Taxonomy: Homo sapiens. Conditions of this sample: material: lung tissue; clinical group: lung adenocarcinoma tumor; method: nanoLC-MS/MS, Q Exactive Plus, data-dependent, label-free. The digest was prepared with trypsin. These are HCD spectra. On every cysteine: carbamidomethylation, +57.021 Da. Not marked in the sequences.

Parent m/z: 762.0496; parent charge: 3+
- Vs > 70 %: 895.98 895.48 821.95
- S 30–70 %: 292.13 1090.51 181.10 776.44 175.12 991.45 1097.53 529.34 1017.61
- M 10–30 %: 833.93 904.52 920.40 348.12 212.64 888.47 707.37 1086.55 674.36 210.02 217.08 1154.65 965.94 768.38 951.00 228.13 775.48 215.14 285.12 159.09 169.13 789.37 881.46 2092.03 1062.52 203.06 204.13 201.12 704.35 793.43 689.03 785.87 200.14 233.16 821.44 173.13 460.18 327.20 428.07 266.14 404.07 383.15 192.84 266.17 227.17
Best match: DSYQFGGSLSSHLEFVGILAR isolated at M+1, highly likely
Species: Homo sapiens
Order not shown by the fragments: D1-S2, Y3-Q4, G7-S11, F15-V16, G17-A20
Marked peaks:
895.98 → y17^2+ iso1
895.48 → y17^2+
821.95 → y16^2+
175.12 → y1
529.34 → y5
1017.61 → y9
904.52 → y8
348.12 → b3-H2O
1154.65 → y10
951.00 → y18-NH3^2+
775.48 → y7
2092.03 → b20-NH3
203.06 → b2
793.43 → y15^2+